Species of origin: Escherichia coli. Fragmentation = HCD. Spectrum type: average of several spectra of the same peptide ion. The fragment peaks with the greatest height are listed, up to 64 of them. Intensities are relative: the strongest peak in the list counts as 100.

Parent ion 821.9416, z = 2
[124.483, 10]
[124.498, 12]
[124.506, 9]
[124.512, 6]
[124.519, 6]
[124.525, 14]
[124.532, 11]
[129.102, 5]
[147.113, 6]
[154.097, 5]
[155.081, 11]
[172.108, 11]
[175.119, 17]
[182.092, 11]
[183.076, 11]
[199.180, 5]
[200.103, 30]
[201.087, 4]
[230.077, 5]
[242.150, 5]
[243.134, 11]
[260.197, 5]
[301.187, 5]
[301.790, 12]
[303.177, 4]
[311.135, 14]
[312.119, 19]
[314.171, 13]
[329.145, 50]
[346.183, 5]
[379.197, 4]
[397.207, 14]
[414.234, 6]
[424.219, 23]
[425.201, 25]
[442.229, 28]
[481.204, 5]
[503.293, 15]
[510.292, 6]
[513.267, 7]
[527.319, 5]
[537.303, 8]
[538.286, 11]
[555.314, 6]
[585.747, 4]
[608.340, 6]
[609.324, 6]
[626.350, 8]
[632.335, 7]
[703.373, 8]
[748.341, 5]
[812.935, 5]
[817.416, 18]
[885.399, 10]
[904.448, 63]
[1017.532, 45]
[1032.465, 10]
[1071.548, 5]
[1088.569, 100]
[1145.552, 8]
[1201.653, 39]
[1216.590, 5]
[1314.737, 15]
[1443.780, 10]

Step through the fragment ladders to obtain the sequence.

Precursor (2+) at m/z 821.9416: neutral mass 1641.869 Da.

y ions: C-terminus first, starting mass water plus a proton (19.018):
y1 175.119: +156.101 = R
y2 303.177: +128.058 = Q
y4 503.293: +200.116 = possibly L/I + S, or T + V (order not shown)
y5 632.335: +129.042 = E
y6 703.373: +71.038 = A
y7 817.416: +114.043 = N
y8 904.448: +87.032 = S
y9 1017.532: +113.084 = L/I
y10 1088.569: +71.037 = A
y11 1201.653: +113.084 = L/I
y12 1314.737: +113.084 = L/I
y13 1443.780: +129.043 = E
Beyond the last y ion, up to the whole peptide (MH+): 199.10 = possibly A + Q (order not shown)

b series, N-terminal residue first, counted from a proton (1.007):
b2 200.103: +199.096 = possibly A + Q (order not shown)
b3 329.145: +129.042 = E
b4 442.229: +113.084 = L/I
b5 555.314: +113.085 = L/I
b6 626.350: +71.036 = A

These singly charged ions give only part of the sequence: (199.096 Da)ELLALSNAE(200.116 Da)QR. L stands for leucine or isoleucine, which have the same mass.

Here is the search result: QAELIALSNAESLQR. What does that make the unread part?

QA accounts for the 199.096 gap (calc. 199.096).
SL accounts for the 200.116 gap (calc. 200.116).
Total: 1641.869 Da calculated, 1641.869 Da from the precursor.

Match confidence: 0.99
Peaks accounted for:
  172.108 a2
  175.119 y1
  182.092 b2-H2O
  183.076 b2-NH3
  200.103 b2
  201.087 int AE
  242.150 int LQ
  243.134 int EL
  303.177 y2
  311.135 b3-H2O
  312.119 b3-NH3
  314.171 int AEL
  329.145 b3
  414.234 a4
  424.219 b4-H2O
  425.201 b4-NH3
  442.229 b4
  503.293 y4
  527.319 a5
  537.303 b5-H2O
  538.286 b5-NH3
  555.314 b5
  608.340 b6-H2O
  609.324 b6-NH3
  626.350 b6
  632.335 y5
  703.373 y6
  812.935 prec-H2O(2+)
  817.416 y7
  904.448 y8
  1017.532 y9
  1071.548 y10-NH3
  1088.569 y10
  1201.653 y11
  1314.737 y12
  1443.780 y13